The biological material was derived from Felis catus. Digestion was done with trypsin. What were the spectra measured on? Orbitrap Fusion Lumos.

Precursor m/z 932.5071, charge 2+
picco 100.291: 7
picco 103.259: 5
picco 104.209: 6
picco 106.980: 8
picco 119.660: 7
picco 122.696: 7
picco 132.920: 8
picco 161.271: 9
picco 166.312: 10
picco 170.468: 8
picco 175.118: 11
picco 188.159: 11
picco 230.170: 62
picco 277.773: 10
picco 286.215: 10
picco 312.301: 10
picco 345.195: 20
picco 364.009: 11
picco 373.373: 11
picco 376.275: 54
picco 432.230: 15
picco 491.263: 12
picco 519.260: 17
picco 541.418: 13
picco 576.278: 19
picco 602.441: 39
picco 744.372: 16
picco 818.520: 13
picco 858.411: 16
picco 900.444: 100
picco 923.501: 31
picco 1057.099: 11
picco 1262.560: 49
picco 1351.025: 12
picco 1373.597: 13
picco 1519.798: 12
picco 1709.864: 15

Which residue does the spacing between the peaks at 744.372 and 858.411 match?
With a residue mass of 114.043, asparagine (N) matches the gap of 114.039.

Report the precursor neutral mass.
In daltons, 1863.000, from (m/z − 1.00728) × 2.

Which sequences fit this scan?
[TMT6plex]-DSSGPANSTTDLLK[TMT6plex] 0.99

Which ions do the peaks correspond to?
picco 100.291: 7 ?
picco 103.259: 5 ?
picco 104.209: 6 ?
picco 106.980: 8 ?
picco 119.660: 7 ?
picco 122.696: 7 ?
picco 132.920: 8 ?
picco 161.271: 9 ?
picco 166.312: 10 ?
picco 170.468: 8 ?
picco 175.118: 11 ?
picco 188.159: 11 ?
picco 230.170: 62 whole tag
picco 277.773: 10 ?
picco 286.215: 10 ?
picco 312.301: 10 ?
picco 345.195: 20 b1
picco 364.009: 11 ?
picco 373.373: 11 ?
picco 376.275: 54 y1
picco 432.230: 15 b2
picco 491.263: 12 a3
picco 519.260: 17 b3
picco 541.418: 13 ?
picco 576.278: 19 b4
picco 602.441: 39 y3
picco 744.372: 16 b6
picco 818.520: 13 y5
picco 858.411: 16 b7
picco 900.444: 100 ?
picco 923.501: 31 precursor-H2O++
picco 1057.099: 11 ?
picco 1262.560: 49 b11
picco 1351.025: 12 ?
picco 1373.597: 13 ?
picco 1519.798: 12 y13
picco 1709.864: 15 ?

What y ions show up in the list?
y1, y3, y5 and y13.

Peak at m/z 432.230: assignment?
m/z 432.230, ion b2, the first 2 residues (DS), charge 1+.

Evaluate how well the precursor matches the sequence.
The m/z calculates to 932.5068, so the error is +0.3 ppm.

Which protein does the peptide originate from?
Tensin 1 (TNS1, A0ABI7Y9K7), residues 1747 to 1760.